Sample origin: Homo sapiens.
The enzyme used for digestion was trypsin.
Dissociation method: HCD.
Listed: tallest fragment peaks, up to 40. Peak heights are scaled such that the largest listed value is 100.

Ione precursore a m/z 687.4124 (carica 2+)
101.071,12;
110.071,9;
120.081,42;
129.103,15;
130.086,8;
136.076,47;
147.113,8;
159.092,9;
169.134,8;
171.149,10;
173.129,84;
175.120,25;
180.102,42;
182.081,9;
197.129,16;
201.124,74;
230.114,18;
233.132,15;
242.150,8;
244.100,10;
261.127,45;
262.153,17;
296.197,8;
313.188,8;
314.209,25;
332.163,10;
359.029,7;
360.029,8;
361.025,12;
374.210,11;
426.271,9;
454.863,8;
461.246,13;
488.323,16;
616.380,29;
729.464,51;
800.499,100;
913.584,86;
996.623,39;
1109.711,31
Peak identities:
175.120  y1
262.153  y2
488.323  y4
616.380  y5
729.464  y6
800.499  y7
913.584  y8
201.124  b2
314.209  b3
461.246  b4
996.623  y9-CH4SO
1109.711  y10-CH4SO
296.197  b3-H2O
173.129  a2
233.132  internal-LM(+15.99)-CO
242.150  internal-IQ
261.127  internal-LM(+15.99)
313.188  internal-AIQ
332.163  internal-M(+15.99)IA
374.210  internal-LM(+15.99)I
426.271  internal-IAIQ
101.071  imm. Q
Possible sequences:
1. TVLM(+15.99)IAIQLISR, 0.50
2. TVLM(+15.99)IAIQLLSR, 0.50
These differ only by I and L, which have the same mass.
Observed mass: 1372.810 Da